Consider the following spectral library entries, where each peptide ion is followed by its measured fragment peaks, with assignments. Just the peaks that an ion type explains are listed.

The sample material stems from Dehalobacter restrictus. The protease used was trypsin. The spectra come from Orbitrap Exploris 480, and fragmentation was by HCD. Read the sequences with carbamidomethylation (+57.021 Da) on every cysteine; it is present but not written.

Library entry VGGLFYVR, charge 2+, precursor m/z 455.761
120.081 14 <F immonium>
129.102 10 <a2>
136.076 4 <Y immonium>
157.097 17 <b2>
158.093 2 <y1-NH3>
175.119 17 <y1>
214.119 18 <b3>
228.134 5 <internal GGL>
235.145 2 <internal YV-CO>
257.161 4 <y2-NH3>
263.139 2 <internal YV>
274.188 5 <y2>
283.145 3 <internal FY-CO>
311.139 3 <internal FY>
318.181 2 <internal GLF>
375.202 2 <internal GGLF>
420.224 5 <y3-NH3>
437.250 15 <y3>
567.292 2 <y4-NH3>
584.319 45 <y4>
697.403 6 <y5>
754.424 30 <y6>
794.420 2 <y7-NH3>
811.445 100 <y7>
ID confidence: very high

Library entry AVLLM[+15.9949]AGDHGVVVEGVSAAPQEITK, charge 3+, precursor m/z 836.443
129.102 13 <y1-H2O>
143.118 30 <a2>
171.113 28 <b2>
226.119 15 <internal PQ>
229.118 10 <internal VE>
248.161 11 <y2>
284.197 25 <b3>
286.140 18 <internal VEG>
355.161 31 <internal PQE>
468.245 18 <internal PQEI>
490.288 10 <y4>
540.779 14 <b11++>
590.314 13 <b12++>
715.398 100 <y6>
786.435 44 <y7>
857.472 32 <y8>
944.505 67 <y9>
981.482 11 <b10>
1009.514 11 <b21++>
1043.572 10 <y10>
1080.551 43 <b11>
1100.595 26 <y11>
1179.619 43 <b12>
1229.639 16 <y12>
1278.688 13 <b13>
ID confidence: very high

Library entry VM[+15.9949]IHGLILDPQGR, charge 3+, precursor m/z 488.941
110.071 9 <H immonium>
175.119 6 <y1>
201.123 10 <internal LD-CO>
226.119 4 <internal PQ>
229.118 3 <internal LD>
229.130 24 <y4++>
232.141 6 <y2>
247.112 3 <b2>
308.172 5 <internal IHG>
334.184 4 <b6++>
343.173 4 <y3-NH3>
360.199 12 <b3>
421.256 4 <internal IHGL>
439.242 4 <y4-H2O>
440.224 5 <y4-NH3>
457.251 100 <y4>
497.254 4 <b4>
526.279 4 <a5>
554.274 12 <b5>
572.278 15 <y5>
603.361 6 <b6-CH4SO>
639.364 9 <a6>
667.359 31 <b6>
685.361 10 <y6>
716.447 4 <b7-CH4SO>
752.451 3 <a7>
780.443 16 <b7>
ID confidence: high